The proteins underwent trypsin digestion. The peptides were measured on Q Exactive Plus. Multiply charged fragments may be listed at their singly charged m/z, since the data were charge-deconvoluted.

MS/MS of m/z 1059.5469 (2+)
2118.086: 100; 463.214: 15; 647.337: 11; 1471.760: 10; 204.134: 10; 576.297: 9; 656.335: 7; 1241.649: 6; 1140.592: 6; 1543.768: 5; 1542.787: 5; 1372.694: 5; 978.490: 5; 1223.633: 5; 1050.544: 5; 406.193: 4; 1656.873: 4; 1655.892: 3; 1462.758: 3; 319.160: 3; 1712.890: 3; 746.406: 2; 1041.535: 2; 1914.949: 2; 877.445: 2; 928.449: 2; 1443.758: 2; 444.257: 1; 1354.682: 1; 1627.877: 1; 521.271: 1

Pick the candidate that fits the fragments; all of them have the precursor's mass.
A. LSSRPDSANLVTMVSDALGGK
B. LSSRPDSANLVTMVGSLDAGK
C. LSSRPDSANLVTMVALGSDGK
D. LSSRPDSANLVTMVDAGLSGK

C, i.e. LSSRPDSANLVTMVALGSDGK.

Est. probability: 99%
Identified fragments: {"precursor+": 2118.086, "y5+": 463.214, "y7+": 647.337, "b14+": 1471.760, "y2+": 204.134, "y6+": 576.297, "b6+": 656.335, "b12+": 1241.649, "b11+": 1140.592, "b15+": 1542.787, "b13+": 1372.694, "y10+": 978.490, "b12-H2O+": 1223.633, "precursor-H2O++": 1050.544, "y4+": 406.193, "b16+": 1655.892, "y15+": 1462.758, "y3+": 319.160, "b17+": 1712.890, "y8+": 746.406, "b10+": 1041.535, "b19+": 1914.949, "y9+": 877.445, "b9+": 928.449, "a14+": 1443.758, "b4+": 444.257, "b13-H2O+": 1354.682, "a16+": 1627.877, "b10++": 521.271}